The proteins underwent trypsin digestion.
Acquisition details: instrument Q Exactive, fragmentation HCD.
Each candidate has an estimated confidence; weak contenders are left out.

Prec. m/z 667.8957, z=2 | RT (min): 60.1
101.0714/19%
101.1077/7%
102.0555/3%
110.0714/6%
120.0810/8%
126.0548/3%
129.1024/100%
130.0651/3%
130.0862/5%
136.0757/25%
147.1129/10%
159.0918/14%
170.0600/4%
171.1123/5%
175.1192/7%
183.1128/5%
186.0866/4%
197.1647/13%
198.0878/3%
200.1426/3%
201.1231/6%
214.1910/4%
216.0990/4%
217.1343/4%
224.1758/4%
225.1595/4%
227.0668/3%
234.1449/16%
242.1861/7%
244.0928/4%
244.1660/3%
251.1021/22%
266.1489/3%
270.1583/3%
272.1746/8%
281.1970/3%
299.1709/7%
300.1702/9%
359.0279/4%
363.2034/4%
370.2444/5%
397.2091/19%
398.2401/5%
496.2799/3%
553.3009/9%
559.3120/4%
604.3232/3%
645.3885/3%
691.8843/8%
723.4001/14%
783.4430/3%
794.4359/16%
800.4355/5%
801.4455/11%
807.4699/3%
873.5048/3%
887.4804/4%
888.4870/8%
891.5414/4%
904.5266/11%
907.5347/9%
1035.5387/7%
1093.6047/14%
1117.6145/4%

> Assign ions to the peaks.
{"101.11": "a1", "129.10": "y1-18", "130.09": "y1-17", "136.08": "imm. Y", "147.11": "y1", "159.09": "imm. W", "214.19": "a2", "224.18": "b2-18", "225.16": "b2-17", "234.14": "y2", "242.19": "b2", "299.17": "internal AGLG", "397.21": "y3", "496.28": "y4", "553.30": "y5", "723.40": "y7", "794.44": "y8", "907.53": "y9", "1093.60": "y10"}

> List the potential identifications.
KIWLAGLGVYSK, almost certain

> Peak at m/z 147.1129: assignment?
m/z 147.1129 corresponds to y1, i.e. the last residue (K), charge 1+.

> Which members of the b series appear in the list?
b2.

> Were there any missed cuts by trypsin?
Missed cleavage count: 1; located after K1.

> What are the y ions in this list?
y1, y2, y3, y4, y5, y7, y8, y9 and y10.